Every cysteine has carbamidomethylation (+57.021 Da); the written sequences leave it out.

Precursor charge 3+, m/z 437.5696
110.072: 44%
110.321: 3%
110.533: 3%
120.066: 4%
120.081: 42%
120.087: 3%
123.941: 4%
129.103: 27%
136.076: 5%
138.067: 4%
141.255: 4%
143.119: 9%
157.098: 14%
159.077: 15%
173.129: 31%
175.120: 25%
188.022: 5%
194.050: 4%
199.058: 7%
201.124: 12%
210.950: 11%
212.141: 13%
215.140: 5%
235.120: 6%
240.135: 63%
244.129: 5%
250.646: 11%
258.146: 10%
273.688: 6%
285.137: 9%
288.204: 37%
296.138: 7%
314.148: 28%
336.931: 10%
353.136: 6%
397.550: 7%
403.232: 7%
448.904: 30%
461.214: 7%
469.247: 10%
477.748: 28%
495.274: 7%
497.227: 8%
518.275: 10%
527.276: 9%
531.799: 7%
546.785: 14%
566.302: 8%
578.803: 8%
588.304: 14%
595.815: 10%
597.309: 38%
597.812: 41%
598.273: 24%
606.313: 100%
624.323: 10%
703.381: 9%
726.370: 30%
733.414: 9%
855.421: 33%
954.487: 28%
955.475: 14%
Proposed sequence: VGTVVEKHFHGT 99%
Elemental formula: C59H91N17O17
Monoisotopic mass: 1309.6779 Da
Mass error: +6.9 ppm
Matched intensity: 65%
Bonds covered: 10 of 11
From protein: Bis(5'-adenosyl)-triphosphatase (FHIT, P49789)
Measured neutral mass: 1309.687 Da
Residues the ladder does not order: H10-G11
Fragment ions:
  120.066 y1
  314.148 y3
  461.214 y4
  598.273 y5
  726.370 y6
  855.421 y7
  954.487 y8
  477.748 y8++
  527.276 y9++
  606.313 y11++
  157.098 b2
  258.146 b3
  159.077 y2-H2O
  296.138 y3-H2O
  518.275 y9-H2O++
  597.309 y11-H2O++
  240.135 b3-H2O
  129.103 a2
  173.129 TV-CO internal
  201.124 TV internal
  285.137 HF internal
  110.072 imm. H
  120.081 imm. F
  597.812 y11-H2O++ M+1

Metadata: Material from Homo sapiens was analysed. Fragmentation | HCD.